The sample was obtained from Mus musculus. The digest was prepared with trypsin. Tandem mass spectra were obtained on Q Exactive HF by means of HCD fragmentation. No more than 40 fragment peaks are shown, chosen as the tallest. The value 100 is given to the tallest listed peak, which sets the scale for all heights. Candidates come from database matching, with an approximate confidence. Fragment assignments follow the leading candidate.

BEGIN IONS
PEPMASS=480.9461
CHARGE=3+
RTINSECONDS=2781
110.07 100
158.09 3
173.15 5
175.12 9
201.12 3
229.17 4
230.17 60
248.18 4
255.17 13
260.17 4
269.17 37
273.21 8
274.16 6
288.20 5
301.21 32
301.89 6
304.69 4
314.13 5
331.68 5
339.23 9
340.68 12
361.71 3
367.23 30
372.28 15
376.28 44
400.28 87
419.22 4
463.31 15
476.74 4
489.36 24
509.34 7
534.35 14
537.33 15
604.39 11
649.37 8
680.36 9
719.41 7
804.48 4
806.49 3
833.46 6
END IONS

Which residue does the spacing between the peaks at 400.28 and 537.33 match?
The difference is 137.05, which corresponds to histidine (H), residue mass 137.06.

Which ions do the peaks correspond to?
376.28 (y1 +K(+229.16)) | 489.36 (y2 +L) | 604.39 (y3 +D) | 719.41 (y4 +D) | 833.46 (y5 +N) | 301.21 (b1 +(+229.16)-A) | 400.28 (b2 +V) | 537.33 (b3 +H) | 269.17 (b3^2+) | 304.69 (b4^2+ +A) | 361.71 (b5^2+ +N) | 419.22 (b6^2+ +D) | 476.74 (b7^2+ +D) | 260.17 (b3-H2O^2+) | 273.21 (a1) | 372.28 (a2) | 509.34 (a3) | 110.07 (immonium H) | 230.17 (tag ion)

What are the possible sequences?
(+229.16)-AVHANDDLK(+229.16) (confidence 99%)

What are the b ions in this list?
b1, b2, b3, b4, b5, b6 and b7.

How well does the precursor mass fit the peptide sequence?
Expected m/z 480.9452; deviation +1.8 ppm.

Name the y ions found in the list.
y1, y2, y3, y4 and y5.

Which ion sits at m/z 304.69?
m/z 304.69 corresponds to b4^2+, i.e. the first 4 residues (AVHA), charge 2+.